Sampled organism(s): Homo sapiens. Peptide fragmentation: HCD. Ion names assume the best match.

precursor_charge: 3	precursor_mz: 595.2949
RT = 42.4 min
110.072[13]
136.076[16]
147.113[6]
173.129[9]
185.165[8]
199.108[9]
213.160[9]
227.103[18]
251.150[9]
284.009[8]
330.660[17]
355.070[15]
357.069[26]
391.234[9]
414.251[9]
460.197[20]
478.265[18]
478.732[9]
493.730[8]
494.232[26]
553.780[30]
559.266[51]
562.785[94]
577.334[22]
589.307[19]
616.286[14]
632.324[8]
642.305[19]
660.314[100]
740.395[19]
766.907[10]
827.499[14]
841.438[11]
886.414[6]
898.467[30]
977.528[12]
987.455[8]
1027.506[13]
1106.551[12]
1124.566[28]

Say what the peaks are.
147.113 [y1], 391.234 [y3], 478.265 [y4], 577.334 [y5], 740.395 [y6], 841.438 [y7], 898.467 [y8], 1027.506 [y9], 1124.566 [y10], 562.785 [y10(2+)], 460.197 [b4], 559.266 [b5], 660.314 [b6], 330.660 [b6(2+)], 886.414 [b8], 1106.551 [y10-H2O], 553.780 [y10-H2O(2+)], 642.305 [b6-H2O], 199.108 [internal TP], 227.103 [internal PE], 136.076 [imm. Y]

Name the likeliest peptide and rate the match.
RMGDVTPEGTYVSPFK
Confidence: 99%